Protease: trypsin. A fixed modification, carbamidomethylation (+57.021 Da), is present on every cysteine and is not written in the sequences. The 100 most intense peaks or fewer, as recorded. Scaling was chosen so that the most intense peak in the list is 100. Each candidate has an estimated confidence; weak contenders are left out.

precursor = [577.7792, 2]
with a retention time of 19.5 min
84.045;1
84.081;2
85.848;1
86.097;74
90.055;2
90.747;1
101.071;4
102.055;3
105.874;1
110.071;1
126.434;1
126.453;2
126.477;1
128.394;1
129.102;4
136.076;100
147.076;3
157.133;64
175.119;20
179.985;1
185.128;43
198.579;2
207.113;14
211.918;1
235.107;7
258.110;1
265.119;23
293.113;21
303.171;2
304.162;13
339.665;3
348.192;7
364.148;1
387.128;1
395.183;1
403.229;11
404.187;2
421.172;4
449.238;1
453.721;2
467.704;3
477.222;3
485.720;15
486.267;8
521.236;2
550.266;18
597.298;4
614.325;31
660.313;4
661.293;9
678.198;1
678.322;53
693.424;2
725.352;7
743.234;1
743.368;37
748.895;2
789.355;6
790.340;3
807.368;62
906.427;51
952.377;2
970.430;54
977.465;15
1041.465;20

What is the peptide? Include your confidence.
LAYEQM[Oxidation]VER
How sure: near certain
Alternative assignments: nothing close

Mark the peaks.
| m/z | ion |
|---|---|
| 84.045 | imm. E-H2O |
| 86.097 | imm. L/I |
| 101.071 | imm. Q |
| 102.055 | imm. E |
| 136.076 | imm. Y |
| 157.133 | a2 |
| 175.119 | y1 |
| 185.128 | b2 |
| 207.113 | int(AY-CO) |
| 235.107 | int(AY) |
| 258.110 | int(EQ) |
| 265.119 | int(YE-CO) |
| 293.113 | int(YE) |
| 304.162 | y2 |
| 339.665 | y5++ |
| 348.192 | b3 |
| 364.148 | int(AYE) |
| 395.183 | y6-H2O++ |
| 403.229 | y3 |
| 404.187 | y6++ |
| 421.172 | int(YEQ) |
| 453.721 | y7-CH4SO++ |
| 485.720 | y7++ |
| 486.267 | y4-CH4SO |
| 521.236 | y8++ |
| 550.266 | y4 |
| 614.325 | y5-CH4SO |
| 660.313 | y5-H2O |
| 661.293 | y5-NH3 |
| 678.322 | y5 |
| 743.368 | y6-CH4SO |
| 789.355 | y6-H2O |
| 790.340 | y6-NH3 |
| 807.368 | y6 |
| 906.427 | y7-CH4SO |
| 970.430 | y7 |
| 977.465 | y8-CH4SO |
| 1041.465 | y8 |